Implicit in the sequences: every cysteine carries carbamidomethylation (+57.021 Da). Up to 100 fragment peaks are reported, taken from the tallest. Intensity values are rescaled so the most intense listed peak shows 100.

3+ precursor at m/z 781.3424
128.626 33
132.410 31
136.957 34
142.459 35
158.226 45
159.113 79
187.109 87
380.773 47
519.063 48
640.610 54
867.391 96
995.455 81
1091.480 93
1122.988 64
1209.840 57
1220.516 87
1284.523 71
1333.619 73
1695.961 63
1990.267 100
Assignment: VSSDEANNKLECGASSM(ox)QGWR
Posterior probability: 60%
Fragment assignments: 159.113 (a2), 187.109 (b2), 867.391 (y7), 995.455 (y9), 1220.516 (y11-CH4SO), 1284.523 (y11)

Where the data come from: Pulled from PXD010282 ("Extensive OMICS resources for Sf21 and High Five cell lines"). The study covers Spodoptera frugiperda and Trichoplusia ni. Recorded for this sample: strain: High Five; material: cells; extract: tryptic peptides, high pH reversed-phase prefractionated; method: MaxQuant Andromeda peak list, HCD FTMS. The peptides result from digestion with trypsin. These are deconvoluted peaks, so an ion of higher charge, the precursor included, can appear at its 1+ m/z.